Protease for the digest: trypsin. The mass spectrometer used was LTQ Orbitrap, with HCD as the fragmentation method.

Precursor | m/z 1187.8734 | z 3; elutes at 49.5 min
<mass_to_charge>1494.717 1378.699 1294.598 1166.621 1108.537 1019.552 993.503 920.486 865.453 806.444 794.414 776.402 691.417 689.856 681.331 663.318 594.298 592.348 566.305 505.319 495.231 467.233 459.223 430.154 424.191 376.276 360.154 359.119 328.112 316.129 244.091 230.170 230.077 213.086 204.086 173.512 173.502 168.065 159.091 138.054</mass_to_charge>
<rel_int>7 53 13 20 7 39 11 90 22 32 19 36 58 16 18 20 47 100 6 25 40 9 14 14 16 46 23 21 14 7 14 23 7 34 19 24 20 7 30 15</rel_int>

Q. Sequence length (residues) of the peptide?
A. It contains 32 residues.

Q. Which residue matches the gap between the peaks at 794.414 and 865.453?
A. The match is alanine (A): gap 71.039, residue mass 71.037.

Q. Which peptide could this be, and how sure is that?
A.
  ASAGHAVSIAQDDAGADDWETDPDFVNDVSEK[TMT6plex], probability 0.99

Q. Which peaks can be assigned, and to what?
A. 159.091 immonium W, 213.086 internal DP, 230.077 internal ND, 230.170 whole tag, 244.091 internal QD, 316.129 internal WE, 328.112 internal DPD, 359.119 internal QDD, 360.154 internal PDF, 376.276 y1, 424.191 b5, 430.154 internal AQDD, 459.223 internal PDFV, 467.233 a6, 495.231 b6, 505.319 y2, 566.305 a7, 592.348 y3, 594.298 b7, 663.318 b8-H2O, 681.331 b8, 689.856 y10++, 691.417 y4, 776.402 b9-H2O, 794.414 b9, 806.444 y5, 865.453 b10, 920.486 y6, 993.503 b11, 1019.552 y7, 1108.537 b12, 1166.621 y8, 1294.598 b14, 1378.699 y10

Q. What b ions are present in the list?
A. b5, b6, b7, b8, b9, b10, b11, b12 and b14.